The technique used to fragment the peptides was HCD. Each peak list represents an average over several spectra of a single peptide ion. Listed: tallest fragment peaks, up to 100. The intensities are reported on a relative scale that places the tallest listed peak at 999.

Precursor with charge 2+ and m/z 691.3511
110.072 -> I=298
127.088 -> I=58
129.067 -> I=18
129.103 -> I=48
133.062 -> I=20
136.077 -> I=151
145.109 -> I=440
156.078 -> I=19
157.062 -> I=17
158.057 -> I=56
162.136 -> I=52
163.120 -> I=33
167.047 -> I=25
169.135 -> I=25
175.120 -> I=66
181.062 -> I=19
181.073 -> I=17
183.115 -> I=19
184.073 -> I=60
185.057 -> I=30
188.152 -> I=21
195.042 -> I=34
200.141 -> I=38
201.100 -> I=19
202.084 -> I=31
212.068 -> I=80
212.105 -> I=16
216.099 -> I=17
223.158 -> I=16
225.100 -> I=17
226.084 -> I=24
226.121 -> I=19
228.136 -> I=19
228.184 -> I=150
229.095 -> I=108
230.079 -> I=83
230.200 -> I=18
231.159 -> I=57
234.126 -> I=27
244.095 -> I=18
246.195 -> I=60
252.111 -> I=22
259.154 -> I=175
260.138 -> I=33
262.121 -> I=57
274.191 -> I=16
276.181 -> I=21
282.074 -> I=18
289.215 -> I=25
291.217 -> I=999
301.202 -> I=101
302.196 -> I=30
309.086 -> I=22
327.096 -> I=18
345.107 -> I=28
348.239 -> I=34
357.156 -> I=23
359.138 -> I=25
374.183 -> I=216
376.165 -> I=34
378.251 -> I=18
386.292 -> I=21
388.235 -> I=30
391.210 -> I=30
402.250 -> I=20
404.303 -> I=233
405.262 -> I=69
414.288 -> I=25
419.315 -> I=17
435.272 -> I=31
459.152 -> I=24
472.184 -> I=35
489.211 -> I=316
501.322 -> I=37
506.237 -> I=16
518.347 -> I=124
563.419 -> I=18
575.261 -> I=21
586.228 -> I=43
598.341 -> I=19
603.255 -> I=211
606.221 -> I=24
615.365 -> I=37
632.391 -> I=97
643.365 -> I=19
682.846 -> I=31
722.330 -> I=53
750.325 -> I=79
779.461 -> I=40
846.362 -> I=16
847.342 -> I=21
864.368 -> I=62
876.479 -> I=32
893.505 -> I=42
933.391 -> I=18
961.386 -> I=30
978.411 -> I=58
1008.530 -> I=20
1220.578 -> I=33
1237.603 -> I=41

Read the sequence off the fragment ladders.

A precursor at m/z 691.3511 with charge 2+ means a neutral mass of 1380.688 Da.

The y series is read from the C-terminus and starts from water plus a proton (19.018):
y1 291.217: +272.199 = K(+144.10)
y2 404.303: +113.086 = L/I
y3 518.347: +114.044 = N
y4 632.391: +114.044 = N
y5 779.461: +147.070 = F
y6 893.505: +114.044 = N
y7 1008.530: +115.025 = D
Going from the last y ion to the whole peptide (MH+): 373.16 = perhaps D + N, after taking off the terminal +144.10 (order unknown)

b-ion series, N-terminus onward, starting at 1.007 (a proton):
b1 259.154: +258.147 = N with the terminal +144.10
b2 374.183: +115.029 = D
b3 489.211: +115.028 = D
b4 603.255: +114.044 = N
b5 750.325: +147.070 = F
b6 864.368: +114.043 = N
b7 978.411: +114.043 = N
MH+ minus water minus the last b ion: 385.27 = perhaps K(+144.10) + L/I (order unknown)

Peptide: [+144.1021]-NDDNFNNIK[+144.1021] | calculated mass: 1380.688 Da. The mass differences alone cannot distinguish L from I.

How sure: 0.99
Fragment matches: y1+ = 291.217, y2+ = 404.303, y3+ = 518.347, y4+ = 632.391, y5+ = 779.461, y6+ = 893.505, y7+ = 1008.530, b1+ = 259.154, b2+ = 374.183, b3+ = 489.211, b4+ = 603.255, b5+ = 750.325, b6+ = 864.368, b7+ = 978.411, y1-NH3+ = 274.191, y2-H2O+ = 386.292, y3-NH3+ = 501.322, y4-NH3+ = 615.365, y6-NH3+ = 876.479, b2-NH3+ = 357.156, b3-NH3+ = 472.184, b4-NH3+ = 586.228, b6-H2O+ = 846.362, b6-NH3+ = 847.342, b7-NH3+ = 961.386, a1+ = 231.159, a4+ = 575.261, a5+ = 722.330, precursor-NH3++ = 682.846, int. NI-CO = 200.141, int. NN-CO = 201.100, int. DN-CO = 202.084, int. NI = 228.136, int. NN = 229.095, int. DN = 230.079, int. NF-CO = 234.126, int. NF = 262.121, int. DDN = 345.107, int. NFN = 376.165, cleaved tag = 145.109